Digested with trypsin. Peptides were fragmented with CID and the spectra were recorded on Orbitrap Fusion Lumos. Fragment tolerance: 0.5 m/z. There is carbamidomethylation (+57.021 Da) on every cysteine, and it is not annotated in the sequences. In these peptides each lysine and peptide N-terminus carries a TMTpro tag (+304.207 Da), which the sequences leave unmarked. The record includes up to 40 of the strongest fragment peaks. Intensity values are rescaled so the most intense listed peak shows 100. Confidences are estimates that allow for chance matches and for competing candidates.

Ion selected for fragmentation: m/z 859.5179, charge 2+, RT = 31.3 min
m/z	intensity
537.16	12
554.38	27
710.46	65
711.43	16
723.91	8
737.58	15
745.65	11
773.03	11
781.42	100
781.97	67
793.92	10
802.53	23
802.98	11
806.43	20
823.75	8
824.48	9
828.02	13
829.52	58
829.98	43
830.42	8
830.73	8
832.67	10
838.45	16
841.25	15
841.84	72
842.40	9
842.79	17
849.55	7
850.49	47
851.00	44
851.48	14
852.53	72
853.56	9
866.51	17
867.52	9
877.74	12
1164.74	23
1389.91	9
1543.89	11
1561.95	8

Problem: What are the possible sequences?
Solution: KDVGRPQPGR
Chance of being right: 0.99

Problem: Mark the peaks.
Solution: 852.53 b2; 710.46 y6; 850.49 parent-H2O++; 554.38 y5; 1164.74 b5; 866.51 y8; 711.43 y6 13C; 737.58 b1; 1543.89 b9; 853.56 b2 13C; 867.52 y8 13C; 824.48 a2; 1389.91 b7; 849.55 y8-NH3

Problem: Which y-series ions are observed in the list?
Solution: y5, y6 and y8.

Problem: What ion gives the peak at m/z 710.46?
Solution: The peak at m/z 710.46 belongs to y6, i.e. the last 6 residues (RPQPGR), charge 1+.

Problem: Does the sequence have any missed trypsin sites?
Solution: Count: 1. Location: after K1.

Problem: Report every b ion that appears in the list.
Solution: b1, b2, b5, b7 and b9.